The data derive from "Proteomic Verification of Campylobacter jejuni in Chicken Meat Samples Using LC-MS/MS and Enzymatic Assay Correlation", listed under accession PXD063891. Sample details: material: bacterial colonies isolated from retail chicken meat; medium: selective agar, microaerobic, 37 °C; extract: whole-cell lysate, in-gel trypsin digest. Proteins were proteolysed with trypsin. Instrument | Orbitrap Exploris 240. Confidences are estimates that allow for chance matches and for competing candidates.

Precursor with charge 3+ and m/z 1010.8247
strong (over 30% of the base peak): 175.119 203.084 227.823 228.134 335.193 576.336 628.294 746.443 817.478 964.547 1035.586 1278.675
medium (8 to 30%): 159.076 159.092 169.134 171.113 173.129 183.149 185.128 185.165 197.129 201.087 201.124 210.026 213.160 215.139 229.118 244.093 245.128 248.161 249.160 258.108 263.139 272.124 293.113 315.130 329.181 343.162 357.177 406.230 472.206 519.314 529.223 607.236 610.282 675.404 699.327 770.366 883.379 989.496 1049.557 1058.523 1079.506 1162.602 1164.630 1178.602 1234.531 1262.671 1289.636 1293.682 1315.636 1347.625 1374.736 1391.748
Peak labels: 248.16: y(2) +TK; 335.19: y(3) +S; 406.23: y(4) +A; 519.31: y(5) +L; 576.34: y(6) +G; 675.40: y(7) +V; 746.44: y(8) +A; 817.48: y(9) +A; 964.55: y(10) +F; 1035.59: y(11) +A; 1164.63: y(12) +E; 1278.68: y(13) +N; 1391.75: y(14) +I; 272.12: b(3) +AAE; 343.16: b(4) +A; 472.21: b(5) +E; 529.22: b(6) +G; 628.29: b(7) +V; 699.33: b(8) +A; 770.37: b(9) +A; 1234.53: b(13); 159.09: y(3)-H2O²⁺; 1374.74: y(14)-NH3; 610.28: b(7)-H2O; 159.08: internal AS; 171.11: internal VA; 185.13: internal LA; 201.09: internal AE; 201.12: internal DL-CO; 228.13: internal IN; 229.12: internal DL; 244.09: internal NE; 258.11: internal AEG; 293.11: internal YE; 315.13: internal NEA; 329.18: internal GLAS; 357.18: internal EIN
Best match: AAEAEGVAADSFDLYEINEAFAAVGLASTK - 99%
Mods: none | Chemical formula: C134H204N32O48 | Calculated monoisotopic mass: 3029.4506 Da | Mass error: +0.6 ppm | Explained intensity: 65% | Precursor neutral mass: 3029.452 Da | Stretches of unproven order: A1-E3, D10-D13, L14-E16, T29-K30